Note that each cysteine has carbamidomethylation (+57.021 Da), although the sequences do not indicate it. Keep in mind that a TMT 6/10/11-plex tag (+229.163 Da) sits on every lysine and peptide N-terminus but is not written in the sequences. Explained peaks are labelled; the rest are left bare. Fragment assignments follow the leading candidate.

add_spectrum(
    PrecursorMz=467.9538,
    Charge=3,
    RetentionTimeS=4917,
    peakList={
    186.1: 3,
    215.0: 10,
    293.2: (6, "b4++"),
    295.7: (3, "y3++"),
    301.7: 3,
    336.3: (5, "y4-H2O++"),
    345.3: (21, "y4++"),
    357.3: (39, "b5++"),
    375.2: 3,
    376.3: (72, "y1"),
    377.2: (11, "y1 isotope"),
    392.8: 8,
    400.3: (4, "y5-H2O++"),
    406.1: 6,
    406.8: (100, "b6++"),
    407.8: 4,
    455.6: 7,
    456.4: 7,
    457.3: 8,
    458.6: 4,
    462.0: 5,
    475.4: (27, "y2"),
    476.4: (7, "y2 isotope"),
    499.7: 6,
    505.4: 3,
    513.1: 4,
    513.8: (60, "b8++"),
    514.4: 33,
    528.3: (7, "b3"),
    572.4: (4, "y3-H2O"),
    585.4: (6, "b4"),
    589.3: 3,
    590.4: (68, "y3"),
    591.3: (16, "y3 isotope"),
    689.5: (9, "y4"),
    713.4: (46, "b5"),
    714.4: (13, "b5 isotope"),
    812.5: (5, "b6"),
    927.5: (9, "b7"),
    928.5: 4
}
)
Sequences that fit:
1) VQAGQVDVK (very high)
Mods: only the fixed ones | Calculated monoisotopic mass: 1400.8393 Da | Explained intensity: 82% | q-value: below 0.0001 | Protein match: Protein AHNAK2 (AHNAK2, Q8IVF2) | Protein's organism: Homo sapiens | Residues whose order the peaks leave open: V1-A3

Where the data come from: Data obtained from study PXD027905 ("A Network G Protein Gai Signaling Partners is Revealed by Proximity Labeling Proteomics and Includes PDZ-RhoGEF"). Source species: Homo sapiens. Proteins were proteolysed with trypsin. Setup: Orbitrap Fusion, CID. Fragment m/z values are accurate only to about 0.5.